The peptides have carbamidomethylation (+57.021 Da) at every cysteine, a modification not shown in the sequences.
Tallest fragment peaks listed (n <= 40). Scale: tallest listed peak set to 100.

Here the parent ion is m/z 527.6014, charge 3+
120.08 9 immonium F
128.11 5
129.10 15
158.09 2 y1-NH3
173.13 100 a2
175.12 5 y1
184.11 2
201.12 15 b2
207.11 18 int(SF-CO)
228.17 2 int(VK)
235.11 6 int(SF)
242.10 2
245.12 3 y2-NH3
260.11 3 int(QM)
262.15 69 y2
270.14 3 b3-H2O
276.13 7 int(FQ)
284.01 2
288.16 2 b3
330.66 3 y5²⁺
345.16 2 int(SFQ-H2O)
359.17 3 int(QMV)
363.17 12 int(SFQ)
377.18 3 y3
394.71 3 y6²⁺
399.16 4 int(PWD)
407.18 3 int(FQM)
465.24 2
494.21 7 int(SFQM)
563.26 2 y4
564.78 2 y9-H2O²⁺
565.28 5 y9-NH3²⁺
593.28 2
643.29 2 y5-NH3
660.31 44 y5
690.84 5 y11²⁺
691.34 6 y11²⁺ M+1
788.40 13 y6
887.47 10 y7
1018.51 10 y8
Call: SLSFQMVKPWDSR
Confidence in the match: very high
Mods: none
Monoisotopic mass: 1579.7817 Da
Bond coverage: 10 of 12
Protein: Sialic acid-binding Ig-like lectin 9 (SIGLEC9, Q9Y336)
Organism: Homo sapiens
Order taken from the database: S1-L2, F4-Q5

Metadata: Derived from Homo sapiens. Which fragmentation method? HCD.